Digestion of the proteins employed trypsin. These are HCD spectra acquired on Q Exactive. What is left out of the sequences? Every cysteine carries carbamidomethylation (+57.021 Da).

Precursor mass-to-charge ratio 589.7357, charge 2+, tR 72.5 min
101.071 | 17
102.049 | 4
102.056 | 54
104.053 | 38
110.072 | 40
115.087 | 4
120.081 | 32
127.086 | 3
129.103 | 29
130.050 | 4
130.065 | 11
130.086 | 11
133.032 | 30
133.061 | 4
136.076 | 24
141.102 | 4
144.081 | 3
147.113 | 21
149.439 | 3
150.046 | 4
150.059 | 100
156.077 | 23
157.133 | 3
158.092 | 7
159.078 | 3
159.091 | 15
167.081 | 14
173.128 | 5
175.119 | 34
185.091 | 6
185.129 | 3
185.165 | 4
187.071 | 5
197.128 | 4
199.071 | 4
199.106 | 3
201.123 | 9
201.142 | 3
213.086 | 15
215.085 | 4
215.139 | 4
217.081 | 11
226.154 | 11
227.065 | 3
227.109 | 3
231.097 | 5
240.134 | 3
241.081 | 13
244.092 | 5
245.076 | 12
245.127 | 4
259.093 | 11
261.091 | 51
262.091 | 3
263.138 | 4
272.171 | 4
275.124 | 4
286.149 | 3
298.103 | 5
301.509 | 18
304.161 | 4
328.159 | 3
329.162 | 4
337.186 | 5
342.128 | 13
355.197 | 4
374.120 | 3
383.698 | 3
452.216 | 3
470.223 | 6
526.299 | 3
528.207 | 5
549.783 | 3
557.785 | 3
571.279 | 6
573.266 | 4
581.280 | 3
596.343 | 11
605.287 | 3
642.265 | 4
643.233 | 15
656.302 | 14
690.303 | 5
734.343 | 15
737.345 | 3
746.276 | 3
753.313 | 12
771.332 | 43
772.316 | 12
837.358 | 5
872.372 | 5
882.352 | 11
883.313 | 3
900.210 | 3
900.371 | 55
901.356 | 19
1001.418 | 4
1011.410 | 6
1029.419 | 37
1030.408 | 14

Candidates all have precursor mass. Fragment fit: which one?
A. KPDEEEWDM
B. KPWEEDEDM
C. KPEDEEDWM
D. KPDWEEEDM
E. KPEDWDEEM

E.

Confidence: 99%
Matched peaks:
m/z 150.059: y1
m/z 226.154: b2
m/z 355.197: b3
m/z 470.223: b4
m/z 656.302: b5
m/z 771.332: b6
m/z 900.371: b7
m/z 1029.419: b8
m/z 261.091: y2-H2O
m/z 337.186: b3-H2O
m/z 452.216: b4-H2O
m/z 753.313: b6-H2O
m/z 882.352: b7-H2O
m/z 1011.410: b8-H2O
m/z 872.372: a7
m/z 1001.418: a8
m/z 342.128: internal PED
m/z 374.120: internal DEE
m/z 528.207: internal PEDW
m/z 643.233: internal PEDWD
m/z 102.056: immonium E
m/z 104.053: immonium M
m/z 159.091: immonium W